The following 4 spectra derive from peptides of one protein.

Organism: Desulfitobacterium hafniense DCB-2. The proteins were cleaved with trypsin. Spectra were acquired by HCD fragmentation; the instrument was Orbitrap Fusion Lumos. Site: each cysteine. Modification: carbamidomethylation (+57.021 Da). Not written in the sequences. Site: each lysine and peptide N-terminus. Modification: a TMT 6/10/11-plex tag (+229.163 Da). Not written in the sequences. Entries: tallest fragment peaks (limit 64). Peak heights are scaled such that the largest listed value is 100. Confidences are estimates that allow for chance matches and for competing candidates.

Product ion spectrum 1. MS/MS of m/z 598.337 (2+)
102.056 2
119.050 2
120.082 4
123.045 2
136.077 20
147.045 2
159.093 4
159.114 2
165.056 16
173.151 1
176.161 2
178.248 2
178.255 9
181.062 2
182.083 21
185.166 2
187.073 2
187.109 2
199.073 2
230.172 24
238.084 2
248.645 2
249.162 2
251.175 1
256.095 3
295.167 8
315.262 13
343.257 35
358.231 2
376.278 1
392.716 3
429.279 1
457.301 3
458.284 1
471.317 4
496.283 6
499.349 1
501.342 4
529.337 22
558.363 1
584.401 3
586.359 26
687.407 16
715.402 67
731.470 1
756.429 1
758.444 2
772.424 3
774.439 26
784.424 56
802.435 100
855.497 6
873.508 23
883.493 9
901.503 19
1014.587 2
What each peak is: y1 +Y = 182.083; y2 +L = 295.167; b1 +L = 343.257; b2 +W = 529.337; b3 +G = 586.359; b4 +E = 715.402; b5 +S = 802.435; b6 +V = 901.503; b7 +L = 1014.587; b5-H2O = 784.424; b6-H2O = 883.493; a1 = 315.262; a2 = 501.342; a3 = 558.363; a4 = 687.407; a5 = 774.439; a6 = 873.508; int SV-CO = 159.114; int GE = 187.073; int SV = 187.109; imm. E = 102.056; imm. Y = 136.077; imm. W = 159.093; intact tag = 230.172
Proposed sequence: LWGESVLY, 0.99

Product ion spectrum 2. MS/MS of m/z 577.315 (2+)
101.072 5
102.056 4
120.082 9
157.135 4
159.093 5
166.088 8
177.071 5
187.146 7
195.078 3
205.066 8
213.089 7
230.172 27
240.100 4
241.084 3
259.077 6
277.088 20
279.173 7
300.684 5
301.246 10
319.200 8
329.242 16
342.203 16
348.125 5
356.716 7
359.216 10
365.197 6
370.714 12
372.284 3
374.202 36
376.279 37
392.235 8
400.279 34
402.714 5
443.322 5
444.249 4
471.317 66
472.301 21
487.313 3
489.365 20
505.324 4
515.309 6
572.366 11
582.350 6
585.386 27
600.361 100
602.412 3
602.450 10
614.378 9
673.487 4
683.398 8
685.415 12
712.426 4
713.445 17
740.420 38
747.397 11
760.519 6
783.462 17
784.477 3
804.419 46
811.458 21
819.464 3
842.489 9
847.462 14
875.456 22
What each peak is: y1 +F = 166.088; y2 +I = 279.173; b1 +V = 329.242; b2 +A = 400.279; b3 +A = 471.317; b4 +E = 600.361; b5 +M(+15.99) = 747.397; b6 +G = 804.419; b7 +A = 875.456; b4-H2O = 582.350; b5-CH4SO = 683.398; b6-CH4SO = 740.420; b7-CH4SO = 811.458; a1 = 301.246; a2 = 372.284; a3 = 443.322; a4 = 572.366; a7 = 847.462; int AEM(+15.99) = 348.125; imm. E = 102.056; imm. F = 120.082; intact tag = 230.172
Proposed sequence: VAAEM(+15.99)GAIF, 0.99

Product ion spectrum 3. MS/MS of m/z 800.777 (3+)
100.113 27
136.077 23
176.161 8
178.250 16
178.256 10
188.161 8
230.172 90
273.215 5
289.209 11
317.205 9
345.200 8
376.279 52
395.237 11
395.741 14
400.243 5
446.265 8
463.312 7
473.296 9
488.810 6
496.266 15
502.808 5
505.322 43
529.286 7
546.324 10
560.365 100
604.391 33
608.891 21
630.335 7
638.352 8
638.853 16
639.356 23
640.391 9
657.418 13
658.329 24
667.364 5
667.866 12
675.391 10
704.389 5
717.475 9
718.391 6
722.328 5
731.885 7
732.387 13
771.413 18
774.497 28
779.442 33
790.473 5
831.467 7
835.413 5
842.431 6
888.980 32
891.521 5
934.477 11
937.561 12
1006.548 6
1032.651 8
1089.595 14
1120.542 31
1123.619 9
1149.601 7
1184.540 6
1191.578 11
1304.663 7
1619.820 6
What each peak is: y1 +K = 376.279; y2 +S = 463.312; y3 +P = 560.365; y4 +D = 675.391; y5 +K = 1032.651; y7(2+) +AI = 608.891; b1 +S = 317.205; b4 +M(+15.99)EQ(+0.98) = 722.328; b5 +I = 835.413; b8 +YAD = 1184.540; b2-CH4SO = 400.243; b3-CH4SO = 529.286; b4-CH4SO = 658.329; b5-CH4SO = 771.413; b6-CH4SO = 934.477; b8-CH4SO = 1120.542; b9-CH4SO = 1191.578; b10-CH4SO = 1304.663; a1 = 289.209; prec-CH4SO(3+) = 779.442; int DAIK = 657.418; imm. Y = 136.077; intact tag = 230.172
Proposed sequence: SM(+15.99)EQ(+0.98)IYADAIKDPSK, 0.98

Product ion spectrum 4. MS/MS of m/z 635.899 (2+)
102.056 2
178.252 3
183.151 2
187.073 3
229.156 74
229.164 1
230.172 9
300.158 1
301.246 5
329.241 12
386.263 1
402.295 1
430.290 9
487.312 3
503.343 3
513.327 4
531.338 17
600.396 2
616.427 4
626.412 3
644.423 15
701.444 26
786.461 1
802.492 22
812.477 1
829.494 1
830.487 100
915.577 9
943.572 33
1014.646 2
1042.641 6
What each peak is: y2 +PL = 229.156; b1 +V = 329.241; b2 +T = 430.290; b3 +T = 531.338; b4 +L = 644.423; b5 +G = 701.444; b6 +E = 830.487; b7 +L = 943.572; b8 +V = 1042.641; b3-H2O = 513.327; b4-H2O = 626.412; b6-H2O = 812.477; a1 = 301.246; a2 = 402.295; a3 = 503.343; a4 = 616.427; a6 = 802.492; a7 = 915.577; a8 = 1014.646; int GE = 187.073; int LGE = 300.158; imm. E = 102.056; intact tag = 230.172
Proposed sequence: VTTLGELVPL, 0.99

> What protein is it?
CO-methylating acetyl-CoA synthase (Dhaf_2797, B8FXA2).

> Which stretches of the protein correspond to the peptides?
SMEQIYADAIKDPSK (2-16), VTTLGELVPL (73-82), LWGESVLY (101-108), VAAEMGAIF (260-268).

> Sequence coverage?
42 out of 726 residues (6%).